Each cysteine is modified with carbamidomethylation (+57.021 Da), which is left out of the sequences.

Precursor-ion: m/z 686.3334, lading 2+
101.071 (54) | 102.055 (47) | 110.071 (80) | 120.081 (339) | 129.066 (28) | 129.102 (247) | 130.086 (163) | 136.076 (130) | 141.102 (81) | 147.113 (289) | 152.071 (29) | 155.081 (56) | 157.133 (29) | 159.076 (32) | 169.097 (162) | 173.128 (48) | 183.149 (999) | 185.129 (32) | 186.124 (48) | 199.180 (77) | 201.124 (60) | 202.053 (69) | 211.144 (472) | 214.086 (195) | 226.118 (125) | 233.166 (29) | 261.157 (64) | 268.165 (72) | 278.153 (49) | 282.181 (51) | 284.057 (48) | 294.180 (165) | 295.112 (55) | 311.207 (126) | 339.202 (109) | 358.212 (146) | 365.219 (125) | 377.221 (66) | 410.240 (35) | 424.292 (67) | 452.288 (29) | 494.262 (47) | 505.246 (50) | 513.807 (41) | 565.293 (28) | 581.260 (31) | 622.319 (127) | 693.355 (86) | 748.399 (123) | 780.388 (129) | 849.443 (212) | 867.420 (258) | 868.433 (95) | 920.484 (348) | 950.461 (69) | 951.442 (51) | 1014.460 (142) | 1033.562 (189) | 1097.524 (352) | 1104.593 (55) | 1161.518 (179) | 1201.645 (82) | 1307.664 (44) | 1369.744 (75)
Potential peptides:
  PIFM[Oxidation]SSAGAEAFK - 0.99
Modified residues: oxidation on M4 | Intensity explained: 60% | Organism: Danio rerio | Neutral mass: 1370.652 Da | Stretches of unproven order: P1-I2
Identified fragments: 101.071 is AG-CO internal, 102.055 is imm. E, 120.081 is imm. F, 129.066 is AG internal, 129.102 is y1-H2O, 130.086 is y1-NH3, 147.113 is y1, 159.076 is SA internal, 183.149 is a2, 211.144 is b2, 233.166 is IF-CO internal, 261.157 is IF internal, 294.180 is y2, 295.112 is FM[Oxidation] internal, 358.212 is b3, 365.219 is y3, 494.262 is y4, 505.246 is b4, 565.293 is y5, 581.260 is y11++, 622.319 is y6, 693.355 is y7, 780.388 is y8, 867.420 is y9, 950.461 is y10-CH4SO, 1014.460 is y10, 1097.524 is y11-CH4SO, 1161.518 is y11

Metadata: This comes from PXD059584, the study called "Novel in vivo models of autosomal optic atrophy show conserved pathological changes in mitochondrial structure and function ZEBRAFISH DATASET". Organism: Danio rerio. Recorded for this sample: material: larval heads. Proteins were digested with trypsin. For these measurements the instrument was Q Exactive. Fragment m/z values are singly charged equivalents where a charge could be assigned, and as recorded otherwise.